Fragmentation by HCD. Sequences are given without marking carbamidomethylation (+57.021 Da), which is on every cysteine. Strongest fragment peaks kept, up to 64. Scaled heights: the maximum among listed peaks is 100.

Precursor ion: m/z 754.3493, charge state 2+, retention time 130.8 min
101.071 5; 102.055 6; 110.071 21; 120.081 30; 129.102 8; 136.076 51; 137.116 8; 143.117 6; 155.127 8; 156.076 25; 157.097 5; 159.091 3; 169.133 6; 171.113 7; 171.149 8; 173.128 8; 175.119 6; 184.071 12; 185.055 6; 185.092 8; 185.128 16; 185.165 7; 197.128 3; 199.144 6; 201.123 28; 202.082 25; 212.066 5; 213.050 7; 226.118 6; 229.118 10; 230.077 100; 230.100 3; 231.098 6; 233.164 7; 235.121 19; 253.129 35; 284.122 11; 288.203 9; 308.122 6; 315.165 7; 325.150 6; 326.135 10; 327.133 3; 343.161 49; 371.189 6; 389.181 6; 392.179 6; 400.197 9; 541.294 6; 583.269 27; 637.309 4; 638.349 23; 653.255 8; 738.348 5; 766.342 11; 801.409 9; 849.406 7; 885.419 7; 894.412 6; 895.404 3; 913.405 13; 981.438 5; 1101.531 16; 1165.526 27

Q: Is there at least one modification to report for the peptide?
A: Yes - oxidation on M8.

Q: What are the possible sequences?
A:
1. NDIPSSYM[Oxidation]ALFPH - 0.99

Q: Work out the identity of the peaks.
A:
- y1, 156.076
- y2, 253.129
- y3, 400.197
- y7, 894.412
- y10, 1165.526
- y10 2+, 583.269
- b2, 230.077
- b3, 343.161
- y10-CH4SO, 1101.531
- b2-H2O, 212.066
- b2-NH3, 213.050
- b3-H2O, 325.150
- b3-NH3, 326.135
- a2, 202.082
- a3, 315.165
- PS-CO internal, 157.097
- PS internal, 185.092
- AL internal, 185.128
- DI-CO internal, 201.123
- DI internal, 229.118
- PSSYM[Oxidation]A internal, 653.255
- imm. H, 110.071
- imm. F, 120.081
- imm. Y, 136.076

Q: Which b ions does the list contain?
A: b2 and b3.

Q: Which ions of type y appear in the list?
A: y1, y2, y3, y7 and y10.

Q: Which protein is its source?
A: Exportin-2 (CSE1L, P55060), residues 676 to 688.

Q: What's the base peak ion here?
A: Ion b2 is the peak at m/z 230.077: the first 2 residues (ND), charge 1+.